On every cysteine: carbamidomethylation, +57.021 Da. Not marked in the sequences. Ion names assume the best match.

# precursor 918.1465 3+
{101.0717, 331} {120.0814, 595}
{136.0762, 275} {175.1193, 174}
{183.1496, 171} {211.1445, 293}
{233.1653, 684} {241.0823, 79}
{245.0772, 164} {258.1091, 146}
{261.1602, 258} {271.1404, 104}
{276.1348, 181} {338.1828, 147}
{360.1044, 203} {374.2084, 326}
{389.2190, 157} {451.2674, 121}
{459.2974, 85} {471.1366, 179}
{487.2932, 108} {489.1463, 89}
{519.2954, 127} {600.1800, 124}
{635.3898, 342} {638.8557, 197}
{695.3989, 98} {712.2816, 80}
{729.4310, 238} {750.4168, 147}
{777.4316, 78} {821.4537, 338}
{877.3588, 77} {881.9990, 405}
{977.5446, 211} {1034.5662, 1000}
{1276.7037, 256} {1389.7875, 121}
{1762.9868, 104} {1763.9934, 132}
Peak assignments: y1+ = 175.1193, y2+ = 338.1828, y3+ = 451.2674, y5+ = 635.3898, y6+ = 750.4168, y7+ = 821.4537, y9+ = 977.5446, y10+ = 1034.5662, y11+ = 1276.7037, y11++ = 638.8557, y12+ = 1389.7875, y12++ = 695.3989, y15+ = 1762.9868, y15++ = 881.9990, b2+ = 261.1602, b3+ = 389.2190, b7+ = 877.3588, a2+ = 233.1653, IP-CO internal = 183.1496, IP internal = 211.1445, ED internal = 245.0772, QE internal = 258.1091, FQ internal = 276.1348, EDD internal = 360.1044, PLY internal = 374.2084, IPLY internal = 487.2932, EDDE internal = 489.1463, YLK(gg) internal = 519.2954, PLYLK(gg) internal = 729.4310, immonium Q = 101.0717, immonium F = 120.0814, immonium Y = 136.0762, y15+ M+1 = 1763.9934
Call: LFQEDDEIPLYLK(gg)GGVADALLYR
Estimated probability: 99%
Not ruled out: none
PTMs: a diglycine remnant of ubiquitin on K13 | Monoisotopic mass: 2751.4119 Da | Backbone bonds with an ion: 14 of 22 | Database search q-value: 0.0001 | Order not shown by the fragments: L1-F2, E4-E7, P9-Y11, G15-V16, A19-L20

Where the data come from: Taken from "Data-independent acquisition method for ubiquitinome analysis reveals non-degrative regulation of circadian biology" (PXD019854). This one is from Homo sapiens. The study develops a data-independent acquisition workflow for antibody-enriched diGly (ubiquitin remnant) peptides and applies it to TNF signaling and the circadian ubiquitinome in human cell lines. The sample: strain: U2OS; material: cells; treatment: MG132 (proteasome inhibitor); dose: 10 µM; time: 4 h; medium: DMEM with 10% fetal bovine serum; extract: diGly (K-ε-GG) antibody enrichment; fraction: pool P2. Enzyme: trypsin. Spectra were recorded on Q Exactive using HCD fragmentation.